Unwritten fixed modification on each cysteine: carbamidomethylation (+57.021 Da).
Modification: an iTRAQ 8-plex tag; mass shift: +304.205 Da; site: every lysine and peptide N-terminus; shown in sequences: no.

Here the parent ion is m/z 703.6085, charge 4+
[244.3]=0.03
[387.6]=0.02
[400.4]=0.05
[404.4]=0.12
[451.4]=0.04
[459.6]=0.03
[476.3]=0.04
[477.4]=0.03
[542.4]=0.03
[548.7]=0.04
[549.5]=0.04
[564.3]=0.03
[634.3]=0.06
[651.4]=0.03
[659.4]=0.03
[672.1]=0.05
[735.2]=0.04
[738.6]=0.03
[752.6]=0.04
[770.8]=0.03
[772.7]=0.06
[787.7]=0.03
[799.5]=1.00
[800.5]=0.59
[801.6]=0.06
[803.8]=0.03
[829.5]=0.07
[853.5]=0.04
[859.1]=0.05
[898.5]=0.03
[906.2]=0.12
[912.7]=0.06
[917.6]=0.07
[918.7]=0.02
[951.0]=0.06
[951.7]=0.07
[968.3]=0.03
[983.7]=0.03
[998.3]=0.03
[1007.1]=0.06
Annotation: 476.3: y4, 799.5: y7 +PPE, 912.7: y8 +I, 983.7: y9 +A, 404.4: b1 +V, 651.4: b3 +SC, 853.5: b5 +SD, 1007.1: b16^2+, 906.2: b14-H2O^2+, 800.5: y7 isotope
Hits:
- VSCSDNEFTQALTAAIPPESLTR: 90%
Formula: C113[13C]7H195N32[15N]O42S; Theoretical neutral mass: 2810.4063 Da; Precursor error: -0.5 ppm; Matched intensity: 63%; Bonds covered: 7 of 22; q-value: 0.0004; Protein match: MICOS complex subunit Mic60 (Immt, Q3KR86); Protein positions: 553-575; Neutral mass: 2810.405 Da

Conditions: The sample was obtained from Rattus rattus. Recorded for this sample: material: INS-1E insulinoma cells; strain: INS-1E. Protease: trypsin. Instrument: LTQ Orbitrap Velos, CID. Low-resolution MS/MS; allow 0.5 m/z on fragment masses.